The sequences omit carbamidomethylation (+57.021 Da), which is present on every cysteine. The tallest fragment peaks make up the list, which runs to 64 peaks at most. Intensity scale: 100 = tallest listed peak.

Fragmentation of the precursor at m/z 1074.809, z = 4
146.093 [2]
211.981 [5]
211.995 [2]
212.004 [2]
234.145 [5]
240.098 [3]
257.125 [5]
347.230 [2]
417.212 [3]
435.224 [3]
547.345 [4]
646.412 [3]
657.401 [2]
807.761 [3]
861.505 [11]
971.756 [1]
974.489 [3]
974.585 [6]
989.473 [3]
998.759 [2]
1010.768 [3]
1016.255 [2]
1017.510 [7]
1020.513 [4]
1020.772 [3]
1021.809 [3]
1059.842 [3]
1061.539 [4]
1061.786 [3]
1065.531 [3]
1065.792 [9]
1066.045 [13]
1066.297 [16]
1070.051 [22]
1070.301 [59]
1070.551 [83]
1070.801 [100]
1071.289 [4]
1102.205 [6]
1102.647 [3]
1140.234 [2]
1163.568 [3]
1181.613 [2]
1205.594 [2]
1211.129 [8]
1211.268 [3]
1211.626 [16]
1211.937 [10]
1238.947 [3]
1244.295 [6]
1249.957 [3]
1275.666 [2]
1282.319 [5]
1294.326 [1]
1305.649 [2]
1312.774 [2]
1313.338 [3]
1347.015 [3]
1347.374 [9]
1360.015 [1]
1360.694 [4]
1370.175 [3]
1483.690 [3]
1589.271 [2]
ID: CRRLSSFIVKENEQQPDHTNRGTTEPLQISQVSLISK, fairly confident
PTMs: only the fixed ones
Calculated monoisotopic mass: 4295.2081 Da
Backbone bonds with an ion: 10 of 36
Protein match: Zinc finger and BTB domain-containing protein 25 (ZBTB25, P24278)
Position in protein: 294-330
Species: Homo sapiens
Neutral mass: 4295.207 Da
Fragment ions:
- 234.145: y2
- 347.230: y3
- 547.345: y5
- 646.412: y6
- 861.505: y8
- 974.585: y9
- 1102.647: y10
- 1312.774: y12
- 1211.129: y22++
- 807.761: y22+++
- 1163.568: b19++
- 1065.531: b27+++
- 1589.271: b27-NH3++
- 1070.301: parent-H2O++++
- 1070.551: parent-NH3++++
- 435.224: int(LSSF)
- 1070.801: parent-NH3++++ isotope
- 1211.626: y22++ isotope

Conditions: The biological source of the sample is Homo sapiens. The sample: strain: U2OS; material: cells; method: Q Exactive HF; fraction: F5. Note that fragmentation was by HCD.